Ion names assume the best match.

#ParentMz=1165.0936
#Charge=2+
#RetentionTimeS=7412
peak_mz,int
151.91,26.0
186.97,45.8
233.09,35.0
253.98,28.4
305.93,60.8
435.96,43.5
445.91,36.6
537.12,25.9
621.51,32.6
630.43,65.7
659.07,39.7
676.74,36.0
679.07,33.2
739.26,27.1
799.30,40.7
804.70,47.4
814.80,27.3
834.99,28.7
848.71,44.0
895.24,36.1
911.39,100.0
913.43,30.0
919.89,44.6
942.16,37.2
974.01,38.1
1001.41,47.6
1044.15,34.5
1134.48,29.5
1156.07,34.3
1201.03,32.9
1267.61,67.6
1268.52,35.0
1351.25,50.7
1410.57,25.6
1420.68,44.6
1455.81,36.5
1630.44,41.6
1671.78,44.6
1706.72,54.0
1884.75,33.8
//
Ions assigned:
630.43 → y5
814.80 → y7
911.39 → y8
1267.61 → y11
1455.81 → y13
1671.78 → y15
186.97 → b2
1156.07 → prec-H2O^2
1268.52 → y11 13C
Interpretation: GEEITQDTSTLENPAILEQLK
How sure: 90%
Molecular formula: C99H165N25O39 | Monoisotopic mass: 2328.1697 Da | Share of listed intensity explained: 28% | Bond coverage: 7 of 20 | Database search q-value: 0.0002 | From protein: Acetyl-coenzyme A synthetase (acsA, P31638) | Residues: 637-657 | Taxon: Cupriavidus necator | Residues whose order the peaks leave open: G1-E2, E3-Q6, D7-T8, S9-T10, L11-N13, A15-I16, L17-K21

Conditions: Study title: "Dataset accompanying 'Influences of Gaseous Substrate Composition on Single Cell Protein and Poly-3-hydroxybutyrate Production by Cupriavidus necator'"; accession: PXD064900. The biological material was derived from Cupriavidus necator H16. Sample details: strain: H16 (ATCC 17699); material: cell pellet; medium: defined minimal medium DSM 55 modified. Proteins were digested with trypsin. Data acquired on Orbitrap Fusion Lumos. Fragment tolerance: 0.5 m/z.